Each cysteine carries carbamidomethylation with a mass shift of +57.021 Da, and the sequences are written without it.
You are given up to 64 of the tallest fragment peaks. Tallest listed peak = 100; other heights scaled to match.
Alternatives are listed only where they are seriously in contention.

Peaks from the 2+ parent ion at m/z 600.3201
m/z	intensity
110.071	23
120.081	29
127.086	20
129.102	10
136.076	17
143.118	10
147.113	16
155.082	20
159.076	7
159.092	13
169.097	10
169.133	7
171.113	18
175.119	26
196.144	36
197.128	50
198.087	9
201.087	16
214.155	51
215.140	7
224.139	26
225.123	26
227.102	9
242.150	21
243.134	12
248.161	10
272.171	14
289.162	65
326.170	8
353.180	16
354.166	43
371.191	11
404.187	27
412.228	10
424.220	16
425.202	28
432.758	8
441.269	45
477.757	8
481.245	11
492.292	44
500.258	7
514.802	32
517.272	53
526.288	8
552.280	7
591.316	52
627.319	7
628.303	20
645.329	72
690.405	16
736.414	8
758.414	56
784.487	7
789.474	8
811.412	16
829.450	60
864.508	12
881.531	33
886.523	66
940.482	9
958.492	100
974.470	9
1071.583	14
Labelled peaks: 175.119 [y1+ +R]; 289.162 [y3+ +GG]; 404.187 [y4+ +D]; 517.272 [y5+ +L]; 645.329 [y6+ +Q]; 758.414 [y7+ +L]; 829.450 [y8+ +A]; 958.492 [y9+ +E]; 1071.583 [y10+ +L]; 242.150 [b2+ +QL]; 371.191 [b3+ +E]; 627.319 [y6-H2O+]; 628.303 [y6-NH3+]; 940.482 [y9-H2O+]; 224.139 [b2-H2O+]; 225.123 [b2-NH3+]; 353.180 [b3-H2O+]; 354.166 [b3-NH3+]; 424.220 [b4-H2O+]; 425.202 [b4-NH3+]; 214.155 [a2+]; 591.316 [prec-H2O++]; 201.087 [int. EA]; 215.140 [int. LE-CO]; 243.134 [int. LE]
Possible sequences:
1. QLEALQLDGGR, 0.99
Modified residues: none; Formula: C50H86N16O18; Share of listed intensity explained: 55%; Backbone bonds with an ion: 9 of 10; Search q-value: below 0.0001; Neutral mass: 1198.626 Da

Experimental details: Taxon: Bos taurus. Sample details: strain: Holstein; material: rumen epithelium. The peptides result from digestion with trypsin. Which instrument and fragmentation? Q Exactive HF and HCD.